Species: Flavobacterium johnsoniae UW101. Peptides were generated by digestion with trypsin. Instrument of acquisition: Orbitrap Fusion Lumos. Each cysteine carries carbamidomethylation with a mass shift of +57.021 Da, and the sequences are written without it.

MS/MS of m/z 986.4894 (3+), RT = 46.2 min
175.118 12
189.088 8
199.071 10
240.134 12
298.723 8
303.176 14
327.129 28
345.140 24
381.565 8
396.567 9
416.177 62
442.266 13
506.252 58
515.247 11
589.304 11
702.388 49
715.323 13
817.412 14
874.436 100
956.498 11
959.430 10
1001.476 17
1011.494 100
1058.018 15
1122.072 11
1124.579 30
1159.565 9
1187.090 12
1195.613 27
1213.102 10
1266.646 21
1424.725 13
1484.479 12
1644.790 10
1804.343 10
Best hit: DTQAVAEKLIEDGYSAAALHGDLSQAQR
Conf.: 99%
Next best: n/a
Modified residues: none
Elemental formula: C125H201N37O46
Matched intensity: 89%
Backbone bonds with an ion: 18 of 27
Measured neutral mass: 2956.446 Da
Marked peaks:
y1 175.118
a2 189.088
b2-H2O 199.071
y2 303.176
b3-H2O 327.129
b3 345.140
b4 416.177
internal AEKL 442.266
y9++ 506.252
b5 515.247
y5 589.304
y6 702.388
b7 715.323
y7 817.412
y8 874.436
b9 956.498
y19++ 1001.476
y9 1011.494
y20++ 1058.018
y21++ 1122.072
y10 1124.579
y11 1195.613
y23-H2O++ 1213.102
y12 1266.646
y14 1424.725
y16 1644.790